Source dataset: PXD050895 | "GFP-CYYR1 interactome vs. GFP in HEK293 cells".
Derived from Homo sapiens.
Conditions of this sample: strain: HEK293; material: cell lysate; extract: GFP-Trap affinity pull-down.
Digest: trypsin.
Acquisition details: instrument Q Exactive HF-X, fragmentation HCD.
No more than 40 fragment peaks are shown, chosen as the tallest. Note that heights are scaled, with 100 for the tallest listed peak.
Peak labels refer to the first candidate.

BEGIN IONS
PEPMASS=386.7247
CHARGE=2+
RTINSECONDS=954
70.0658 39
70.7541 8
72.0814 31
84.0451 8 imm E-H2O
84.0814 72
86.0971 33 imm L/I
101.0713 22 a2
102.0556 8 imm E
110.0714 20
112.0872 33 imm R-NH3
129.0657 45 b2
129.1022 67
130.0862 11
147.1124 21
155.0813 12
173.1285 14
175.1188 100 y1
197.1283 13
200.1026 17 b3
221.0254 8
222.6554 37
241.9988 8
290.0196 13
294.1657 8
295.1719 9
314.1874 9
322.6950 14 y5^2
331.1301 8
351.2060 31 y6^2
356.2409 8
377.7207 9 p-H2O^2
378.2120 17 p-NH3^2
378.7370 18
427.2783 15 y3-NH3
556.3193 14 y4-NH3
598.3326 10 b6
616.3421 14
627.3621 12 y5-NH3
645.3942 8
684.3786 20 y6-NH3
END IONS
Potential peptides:
1. AGAELRR	fairly high, 95%
Chemical formula: C31H57N13O10 | Intensity explained: 47% | Cleavages seen: 4 of 6 | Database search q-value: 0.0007 | Measured neutral mass: 771.435 Da | Order taken from the database: E4-R6